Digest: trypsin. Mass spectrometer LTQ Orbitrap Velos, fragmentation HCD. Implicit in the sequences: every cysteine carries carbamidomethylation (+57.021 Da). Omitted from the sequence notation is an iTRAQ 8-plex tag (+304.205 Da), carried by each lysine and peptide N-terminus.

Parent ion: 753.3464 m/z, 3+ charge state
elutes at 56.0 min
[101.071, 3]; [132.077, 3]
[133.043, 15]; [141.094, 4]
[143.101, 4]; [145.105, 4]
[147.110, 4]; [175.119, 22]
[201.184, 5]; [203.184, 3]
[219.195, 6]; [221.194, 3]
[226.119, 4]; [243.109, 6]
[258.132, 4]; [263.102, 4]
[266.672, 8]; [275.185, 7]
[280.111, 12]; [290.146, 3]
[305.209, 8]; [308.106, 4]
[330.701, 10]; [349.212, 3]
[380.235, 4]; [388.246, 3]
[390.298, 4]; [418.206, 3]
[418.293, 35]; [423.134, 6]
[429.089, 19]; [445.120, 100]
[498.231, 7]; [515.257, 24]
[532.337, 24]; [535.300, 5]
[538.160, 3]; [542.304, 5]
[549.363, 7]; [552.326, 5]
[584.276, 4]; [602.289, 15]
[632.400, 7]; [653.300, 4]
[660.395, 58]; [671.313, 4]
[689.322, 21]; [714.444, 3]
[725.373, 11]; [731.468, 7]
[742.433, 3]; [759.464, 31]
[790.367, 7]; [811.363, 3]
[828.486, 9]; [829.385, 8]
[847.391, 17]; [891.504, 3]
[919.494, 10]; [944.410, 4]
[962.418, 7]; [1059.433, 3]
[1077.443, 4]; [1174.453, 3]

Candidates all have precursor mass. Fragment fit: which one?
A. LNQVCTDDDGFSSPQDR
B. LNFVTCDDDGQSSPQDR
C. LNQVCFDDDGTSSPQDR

Candidate C. Matching b and y ions: 12 for A, 9 for B and 16 for C.

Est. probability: 0.99
Ions assigned:
ion	m/z
imm Q	101.071
imm C(cam)	133.043
y1	175.119
PQ internal	226.119
NQ internal	243.109
y4++	258.132
FD internal	263.102
CF-CO internal	280.111
y2	290.146
whole tag	305.209
CF internal	308.106
a1	390.298
y3	418.206
b1	418.293
CFD internal	423.134
y4-NH3	498.231
y4	515.257
b2	532.337
CFDD internal	538.160
y5-H2O	584.276
y5	602.289
a3	632.400
b3	660.395
y6-H2O	671.313
y6	689.322
a4	731.468
b4-NH3	742.433
b4	759.464
y7	790.367
y8-H2O	829.385
y8	847.391
a5	891.504
b5	919.494
y9-H2O	944.410
y9	962.418
y10-H2O	1059.433
y10	1077.443
y11-H2O	1174.453